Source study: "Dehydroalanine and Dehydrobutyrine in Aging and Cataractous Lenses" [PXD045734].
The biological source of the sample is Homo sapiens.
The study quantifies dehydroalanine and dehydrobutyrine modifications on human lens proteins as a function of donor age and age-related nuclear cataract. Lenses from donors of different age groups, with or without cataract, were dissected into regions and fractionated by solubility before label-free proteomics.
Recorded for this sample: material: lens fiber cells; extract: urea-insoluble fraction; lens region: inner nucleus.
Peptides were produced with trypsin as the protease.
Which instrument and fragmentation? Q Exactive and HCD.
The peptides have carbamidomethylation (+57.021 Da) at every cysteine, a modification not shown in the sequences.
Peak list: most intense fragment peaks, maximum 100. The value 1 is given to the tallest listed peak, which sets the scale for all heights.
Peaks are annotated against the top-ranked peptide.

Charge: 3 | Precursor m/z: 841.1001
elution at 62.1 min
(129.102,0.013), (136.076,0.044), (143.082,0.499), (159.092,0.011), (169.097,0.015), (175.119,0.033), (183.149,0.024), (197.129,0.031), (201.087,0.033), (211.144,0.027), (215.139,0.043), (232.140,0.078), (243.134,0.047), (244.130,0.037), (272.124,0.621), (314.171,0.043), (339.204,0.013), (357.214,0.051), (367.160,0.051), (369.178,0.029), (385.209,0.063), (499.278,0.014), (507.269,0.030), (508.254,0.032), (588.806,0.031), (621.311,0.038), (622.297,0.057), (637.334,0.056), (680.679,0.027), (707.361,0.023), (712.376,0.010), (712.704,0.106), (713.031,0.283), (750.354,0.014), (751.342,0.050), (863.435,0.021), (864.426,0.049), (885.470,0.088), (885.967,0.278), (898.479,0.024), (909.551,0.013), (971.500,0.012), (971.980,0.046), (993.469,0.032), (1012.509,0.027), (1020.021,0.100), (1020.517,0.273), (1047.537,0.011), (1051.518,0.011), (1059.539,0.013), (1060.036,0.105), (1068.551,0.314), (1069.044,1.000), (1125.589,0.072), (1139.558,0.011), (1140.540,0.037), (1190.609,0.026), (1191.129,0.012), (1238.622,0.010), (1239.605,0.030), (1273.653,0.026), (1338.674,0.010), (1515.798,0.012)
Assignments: y1 = 175.119, y2 = 232.140, y4 = 508.254, y5 = 622.297, y6 = 751.342, y7 = 864.426, y8 = 993.469, y9 = 1140.540, y10 = 1239.605, y11 = 1338.674, y16^2 = 971.980, y17^2 = 1020.517, y18^2 = 1069.044, y19^2 = 1125.589, b2 = 143.082, b3 = 272.124, b4 = 385.209, b16^2 = 885.967, y18-18^2 = 1060.036, a3 = 244.130, a4 = 357.214, int(LP-28) = 183.149, int(AE) = 201.087, int(LP) = 211.144, int(EL-28) = 215.139, int(EL) = 243.134, int(AEL) = 314.171, int(PPGN[+0.9840]) = 367.160, imm Y = 136.076
Matches: {"AAELPPGN[+0.9840]YRLVVFELENFQ[+0.9840]GR": "50%", "AAELPPGN[+0.9840]YRLVVFELEN[+0.9840]FQGR": "45%"}
Localization is not certain.
Protein match: Beta-crystallin B1 (CRYBB1, P53674)